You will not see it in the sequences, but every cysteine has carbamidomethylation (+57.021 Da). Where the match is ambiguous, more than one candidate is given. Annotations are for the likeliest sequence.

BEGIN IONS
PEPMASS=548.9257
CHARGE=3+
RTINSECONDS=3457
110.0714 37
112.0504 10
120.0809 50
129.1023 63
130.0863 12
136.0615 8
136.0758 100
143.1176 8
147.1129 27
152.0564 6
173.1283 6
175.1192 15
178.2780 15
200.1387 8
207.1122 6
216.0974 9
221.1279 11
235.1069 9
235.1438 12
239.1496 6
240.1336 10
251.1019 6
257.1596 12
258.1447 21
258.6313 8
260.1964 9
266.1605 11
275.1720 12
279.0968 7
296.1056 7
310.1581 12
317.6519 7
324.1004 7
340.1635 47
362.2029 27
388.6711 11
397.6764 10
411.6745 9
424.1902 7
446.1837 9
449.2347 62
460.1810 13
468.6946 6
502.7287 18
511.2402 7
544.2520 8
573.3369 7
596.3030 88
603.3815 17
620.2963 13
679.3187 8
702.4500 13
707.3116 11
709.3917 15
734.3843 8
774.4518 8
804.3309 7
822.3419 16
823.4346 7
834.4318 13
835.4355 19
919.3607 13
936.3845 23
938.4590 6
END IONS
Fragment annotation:
- 147.1129: y1
- 275.1720: y2
- 362.2029: y3
- 449.2347: y4
- 596.3030: y5
- 709.3917: y6
- 823.4346: y7
- 938.4590: y8
- 266.1605: b2
- 544.2520: b4
- 707.3116: b5
- 822.3419: b6
- 411.6745: b6²⁺
- 936.3845: b7
- 468.6946: b7²⁺
- 129.1023: y1-H2O
- 130.0863: y1-NH3
- 257.1596: y2-H2O
- 258.1447: y2-NH3
- 804.3309: b6-H2O
- 919.3607: b7-NH3
- 460.1810: b7-NH3²⁺
- 679.3187: a5
- 207.1122: int(FS-CO)
- 216.0974: int(SQ)
- 235.1069: int(FS)
- 251.1019: int(DY-CO)
- 279.0968: int(DY)
- 110.0714: imm. H
- 120.0809: imm. F
- 136.0758: imm. Y
Possible identities:
- HKDYYDNLFSSQK, near certain
Modified residues: none | Elemental formula: C74H105N19O24 | Calculated monoisotopic mass: 1643.7580 Da | Mass error: -1.6 ppm | Backbone bonds with an ion: 10 of 12 | Protein: Rearranged L-myc fusion sequence (Rlf, A2A7F4) | Residues: 1462-1474 | Protein's organism: Mus musculus

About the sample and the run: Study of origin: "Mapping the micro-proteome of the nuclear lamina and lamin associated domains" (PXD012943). The material is from Mus musculus. Proximity labelling (BioID with BioSITe peptide enrichment) in mouse fibroblasts maps proteins at the nuclear lamina and lamin-associated domains (LADs). Cells expressing BirA-m6A-tracer with DD-Dam-LMNB1 were grown with or without shield-1 ligand, and compared with LAP2β-BioID and BirA-m6A-tracer-only controls. The proteins underwent trypsin digestion. Instrument = LTQ Orbitrap; fragmentation = HCD.